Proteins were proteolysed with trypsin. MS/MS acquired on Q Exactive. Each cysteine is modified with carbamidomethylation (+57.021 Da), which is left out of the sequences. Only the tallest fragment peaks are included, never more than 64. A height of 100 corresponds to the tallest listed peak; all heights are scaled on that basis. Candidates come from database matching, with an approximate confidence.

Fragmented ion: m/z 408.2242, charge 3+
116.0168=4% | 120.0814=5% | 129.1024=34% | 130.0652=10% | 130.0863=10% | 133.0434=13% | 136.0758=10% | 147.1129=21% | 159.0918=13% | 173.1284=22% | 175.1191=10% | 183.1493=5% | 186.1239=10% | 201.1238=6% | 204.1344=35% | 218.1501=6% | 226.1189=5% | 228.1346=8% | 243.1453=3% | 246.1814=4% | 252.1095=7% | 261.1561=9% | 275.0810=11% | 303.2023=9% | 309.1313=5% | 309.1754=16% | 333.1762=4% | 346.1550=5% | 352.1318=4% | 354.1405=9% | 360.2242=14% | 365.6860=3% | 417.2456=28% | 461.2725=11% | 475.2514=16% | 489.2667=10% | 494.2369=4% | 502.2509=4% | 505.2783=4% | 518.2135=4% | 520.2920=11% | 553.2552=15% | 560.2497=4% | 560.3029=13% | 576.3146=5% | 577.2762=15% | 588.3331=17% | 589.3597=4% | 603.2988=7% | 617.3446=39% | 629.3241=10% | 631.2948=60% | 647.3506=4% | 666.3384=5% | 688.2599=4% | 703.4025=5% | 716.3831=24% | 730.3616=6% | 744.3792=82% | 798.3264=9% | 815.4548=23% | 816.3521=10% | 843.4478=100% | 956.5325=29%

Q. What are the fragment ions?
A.
- y1, 147.1129
- y2, 261.1561
- y3, 360.2242
- y4, 461.2725
- y5, 647.3506
- b2, 243.1453
- b4, 505.2783
- b5, 576.3146
- y1-H2O, 129.1024
- y1-NH3, 130.0863
- b2-NH3, 226.1189
- b6-H2O, 744.3792
- imm(Y), 136.0758
- imm(W), 159.0918

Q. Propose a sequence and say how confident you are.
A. KNVYAWTVNK, 0.99
Apparently also in the isolation window: LHNHEIVLVCGGVGK [z=4] - y2 204.1344, y3 303.2023, y5 417.2456, b4 502.2509, y6 577.2762, b5 631.2948, b7 843.4478, b8 956.5325